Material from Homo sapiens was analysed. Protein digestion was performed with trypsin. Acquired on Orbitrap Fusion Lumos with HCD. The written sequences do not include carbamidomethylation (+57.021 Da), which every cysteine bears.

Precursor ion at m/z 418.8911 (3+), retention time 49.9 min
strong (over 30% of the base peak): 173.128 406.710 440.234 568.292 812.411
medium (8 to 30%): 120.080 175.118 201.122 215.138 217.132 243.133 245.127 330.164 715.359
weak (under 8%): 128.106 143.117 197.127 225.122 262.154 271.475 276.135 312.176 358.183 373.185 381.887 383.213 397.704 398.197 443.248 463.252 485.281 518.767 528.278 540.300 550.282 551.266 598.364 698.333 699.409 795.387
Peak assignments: 120.080 -> imm(F); 173.128 -> a2; 175.118 -> y1; 201.122 -> b2; 215.138 -> internal LE-CO; 217.132 -> internal PF-CO; 225.122 -> internal LE-H2O; 243.133 -> internal LE; 245.127 -> internal PF; 276.135 -> y5-NH3++; 312.176 -> y2; 330.164 -> b3; 358.183 -> y6++; 373.185 -> internal PFQ; 383.213 -> y3; 398.197 -> y7-NH3++; 406.710 -> y7++; 440.234 -> y4; 443.248 -> b4; 463.252 -> y8++; 518.767 -> y9-H2O++; 540.300 -> b5; 551.266 -> y5-NH3; 568.292 -> y5; 698.333 -> y6-NH3; 715.359 -> y6; 795.387 -> y7-NH3; 812.411 -> y7
First choice: SLELPFQGAHR, probability 0.99
Modified residues: none; Elemental formula: C56H87N17O16; Backbone bonds with an ion: 9 of 10; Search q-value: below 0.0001; Source protein: Myelin-associated glycoprotein (MAG, P20916); Protein positions: 498-508; Taxon: Homo sapiens; Stretches of unproven order: S1-L2